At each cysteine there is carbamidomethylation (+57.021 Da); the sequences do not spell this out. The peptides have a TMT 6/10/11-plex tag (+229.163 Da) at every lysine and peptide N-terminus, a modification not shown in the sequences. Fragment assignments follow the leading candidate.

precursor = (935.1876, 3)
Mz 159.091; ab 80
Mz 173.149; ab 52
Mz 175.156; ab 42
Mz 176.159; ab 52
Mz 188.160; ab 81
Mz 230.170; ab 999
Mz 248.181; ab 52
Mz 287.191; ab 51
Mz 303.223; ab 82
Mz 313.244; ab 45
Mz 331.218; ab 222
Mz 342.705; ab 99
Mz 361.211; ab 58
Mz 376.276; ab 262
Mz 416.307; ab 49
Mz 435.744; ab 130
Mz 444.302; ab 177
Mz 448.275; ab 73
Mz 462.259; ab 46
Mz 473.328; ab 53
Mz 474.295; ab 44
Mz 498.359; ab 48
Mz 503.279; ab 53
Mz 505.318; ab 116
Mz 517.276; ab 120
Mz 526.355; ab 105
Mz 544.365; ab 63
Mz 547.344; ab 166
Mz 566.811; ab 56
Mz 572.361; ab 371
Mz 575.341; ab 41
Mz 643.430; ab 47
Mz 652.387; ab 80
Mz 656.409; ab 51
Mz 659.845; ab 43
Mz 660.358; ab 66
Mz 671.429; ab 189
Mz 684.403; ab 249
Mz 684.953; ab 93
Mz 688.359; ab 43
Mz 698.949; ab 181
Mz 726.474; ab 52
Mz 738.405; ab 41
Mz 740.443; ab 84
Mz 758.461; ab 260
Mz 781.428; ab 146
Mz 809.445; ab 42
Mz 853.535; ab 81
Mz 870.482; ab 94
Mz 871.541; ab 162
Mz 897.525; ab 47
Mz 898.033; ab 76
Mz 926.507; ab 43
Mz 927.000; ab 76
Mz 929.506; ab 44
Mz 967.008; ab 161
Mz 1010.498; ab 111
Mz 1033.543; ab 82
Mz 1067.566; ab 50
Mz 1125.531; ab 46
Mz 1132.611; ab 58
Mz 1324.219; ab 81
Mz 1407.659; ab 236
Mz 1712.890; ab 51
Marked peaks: y(1) +K = 376.28; y(2) +E = 505.32; y(3) +F = 652.39; y(4) +E = 781.43; y(6) +ND = 1010.50; y(7) +D = 1125.53; y(10) +PAN = 1407.66; y(13)(2+) +PAK = 967.01; b(1) +T = 331.22; b(2) +L = 444.30; b(3) +Q = 572.36; b(4) +V = 671.43; b(5) +S = 758.46; b(6) +L = 871.54; b(9)(2+) +PAK = 698.95; b(13)(2+) = 897.53; b(6)-H2O = 853.54; a(1) = 303.22; a(2) = 416.31; a(3) = 544.37; a(4) = 643.43; precursor-NH3(3+) = 929.51; int(PAK) = 526.36; cleaved tag = 230.17; b(13)(2+) M+1 = 898.03
Best candidate: TLQVSLPAKPANDNDEFEK
Certainty: very strong, 99%
Modified residues: only the fixed ones
Molecular formula: C116[13C]12H206N27[15N]3O39
Theoretical neutral mass: 2802.5372 Da
Precursor error: +1.3 ppm
Explained intensity: 61%
Bond coverage: 13 of 18
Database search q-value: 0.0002
From protein: Tudor domain-containing protein 3 (Tdrd3, Q91W18)
Protein positions: 207-225
Protein's organism: Mus musculus
Order not shown by the fragments: P7-K9, P10-N12, N14-D15

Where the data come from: Species in the dataset: Homo sapiens and Mus musculus. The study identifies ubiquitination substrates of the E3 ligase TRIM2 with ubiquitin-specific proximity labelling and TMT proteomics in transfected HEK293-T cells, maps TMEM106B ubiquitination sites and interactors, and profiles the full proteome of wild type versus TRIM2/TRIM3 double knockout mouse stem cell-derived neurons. Protease used: trypsin. MS2 fragmentation method: HCD.